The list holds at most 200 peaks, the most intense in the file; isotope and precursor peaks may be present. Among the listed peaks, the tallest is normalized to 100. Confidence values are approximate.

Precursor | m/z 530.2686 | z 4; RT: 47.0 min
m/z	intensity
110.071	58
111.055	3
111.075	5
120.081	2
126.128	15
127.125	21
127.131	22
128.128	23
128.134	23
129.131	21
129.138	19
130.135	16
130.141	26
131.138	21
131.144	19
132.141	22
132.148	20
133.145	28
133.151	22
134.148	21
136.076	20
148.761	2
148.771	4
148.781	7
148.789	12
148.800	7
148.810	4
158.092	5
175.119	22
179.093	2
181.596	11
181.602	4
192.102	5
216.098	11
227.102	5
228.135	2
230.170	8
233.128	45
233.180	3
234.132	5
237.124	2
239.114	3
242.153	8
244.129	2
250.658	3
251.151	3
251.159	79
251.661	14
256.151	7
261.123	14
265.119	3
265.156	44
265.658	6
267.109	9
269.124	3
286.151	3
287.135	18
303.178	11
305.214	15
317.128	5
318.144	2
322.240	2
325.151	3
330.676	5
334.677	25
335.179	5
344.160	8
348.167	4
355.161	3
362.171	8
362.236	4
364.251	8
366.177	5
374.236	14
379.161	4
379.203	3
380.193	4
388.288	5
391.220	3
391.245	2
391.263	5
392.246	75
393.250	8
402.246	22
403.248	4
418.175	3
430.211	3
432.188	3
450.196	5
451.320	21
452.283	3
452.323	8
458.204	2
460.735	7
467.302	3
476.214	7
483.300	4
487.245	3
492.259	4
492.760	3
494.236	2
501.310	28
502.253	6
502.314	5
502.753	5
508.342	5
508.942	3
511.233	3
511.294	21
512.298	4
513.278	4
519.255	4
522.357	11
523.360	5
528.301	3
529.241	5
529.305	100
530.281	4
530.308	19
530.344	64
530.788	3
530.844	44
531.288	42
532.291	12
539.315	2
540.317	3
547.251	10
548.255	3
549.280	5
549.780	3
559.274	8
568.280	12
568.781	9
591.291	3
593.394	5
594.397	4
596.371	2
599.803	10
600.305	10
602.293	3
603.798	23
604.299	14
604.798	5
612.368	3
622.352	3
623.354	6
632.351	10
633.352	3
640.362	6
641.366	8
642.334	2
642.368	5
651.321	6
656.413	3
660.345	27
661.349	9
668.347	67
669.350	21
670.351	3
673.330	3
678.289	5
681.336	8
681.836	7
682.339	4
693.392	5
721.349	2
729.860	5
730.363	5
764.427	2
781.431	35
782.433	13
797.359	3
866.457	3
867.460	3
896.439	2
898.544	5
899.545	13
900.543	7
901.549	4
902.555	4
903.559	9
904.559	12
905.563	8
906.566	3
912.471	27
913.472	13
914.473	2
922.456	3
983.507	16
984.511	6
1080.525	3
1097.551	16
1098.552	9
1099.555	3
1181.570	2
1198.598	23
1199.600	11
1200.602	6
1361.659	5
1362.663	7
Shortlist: {"(+304.21)-SHMPYTNAMIHEVQR": "very strong"}
PTMs: a TMTpro tag on the N-terminus | Calculated mass: 2117.0471 Da | Intensity explained: 66% | Bonds covered: 13 of 14 | Protein: Cytochrome P450 2C54 (Cyp2c54, Q6XVG2) | Neutral mass: 2117.045 Da | Order not shown by the fragments: H11-E12
Fragment assignments: 392.246 b1, 668.347 y5, 110.071 immonium H, 233.128 int PY-CO, 265.156 b2 2+, 781.431 y6, 133.145 reporter, 501.310 a2, 660.345 b3, 912.471 y7, 130.141 reporter, 334.677 y5 2+, 128.128 reporter, 603.798 b8 2+, 128.134 reporter, 1198.598 y10, 402.246 y3, 132.141 reporter, 133.151 reporter, 175.119 y1, 127.131 reporter, 511.294 b2-H2O, 129.131 reporter, 134.148 reporter, 131.138 reporter, 669.350 y5 13C, 127.125 reporter, 132.148 reporter, 136.076 immonium Y, 129.138 reporter, 131.144 reporter, 287.135 int TNA, 983.507 y8, 130.135 reporter, 1097.551 y9, 126.128 reporter, 305.214 whole tag, 261.123 int PY, 604.299 b8 2+ 13C, 782.433 y6 13C, 913.472 y7 13C, 568.280 b7 2+, 216.098 int TN, 303.178 y2, 1199.600 y10 13C, 632.351 a3, 600.305 y10 2+ 13C, 599.803 y10 2+, 547.251 int PYTNA, 267.109 int HE, 1098.552 y9 13C, 568.781 b7 2+ 13C, 661.349 b3 13C, 364.251 a1, 559.274 b7-H2O 2+, 362.171 int PYT, 344.160 int PYT-H2O, 393.250 b1 13C, 681.336 y11 2+, 1362.663 y11 13C, 460.735 b5 2+, 256.151 b2-H2O 2+, 681.836 y11 2+ 13C, 476.214 int PYTN, 265.658 b2 2+ 13C, 651.321 y5-NH3, 502.253 b6-H2O 2+, 1200.602 y10 13C2, 984.511 y8 13C, 604.798 b8 2+ 13C2, 330.676 b3 2+, 730.363 y12 2+ 13C, 335.179 y5 2+ 13C, 502.314 a2 13C, 234.132 int PY-CO 13C, 678.289 int PYTNAM, 366.177 int HEV, 549.280 y9 2+, 111.075 immonium H 13C, 158.092 y1-NH3, 317.128 int NAM, 502.753 b6-H2O 2+ 13C, 1361.659 y11, 729.860 y12 2+, 450.196 int YTNA, 512.298 b2-H2O 13C, 379.161 int YTN, 348.167 int HEV-H2O, 380.193 int IHE, 403.248 y3 13C, 513.278 y4-H2O, 492.259 y8 2+, 682.339 y11 2+ 13C2, 251.151 int IH, 549.780 y9 2+ 13C, 379.203 b4 2+, 418.175 int TNAM, 1080.525 y9-NH3, 239.114 int HE-CO, 265.119 int YT, 511.233 int MIHE, 492.760 y8 2+ 13C, 391.220 y6 2+, 548.255 int PYTNA 13C, 633.352 a3 13C, 286.151 y2-NH3, 1099.555 y9 13C2, 591.291 y10-NH3 2+, 269.124 int TNA-H2O, 430.211 int NAMI, 670.351 y5 13C2, 494.236 int HEVQ, 721.349 y12-NH3 2+, 642.334 b3-H2O, 237.124 int YT-CO, 228.135 int VQ, 1181.570 y10-NH3, 914.473 y7 13C2

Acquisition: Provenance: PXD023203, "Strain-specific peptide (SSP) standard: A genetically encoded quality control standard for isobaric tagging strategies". Species of origin: Mus musculus. Recorded for this sample: material: liver; mixed channels: liver from 8 mouse strains (129S1/SvImJ, A/J, C57BL/6J, CAST/EiJ, NOD/ShiLtJ, NZO/HlLtJ, PWK/PhJ, WSB/EiJ). Proteins were proteolysed with trypsin. Instrument: Orbitrap Eclipse, HCD.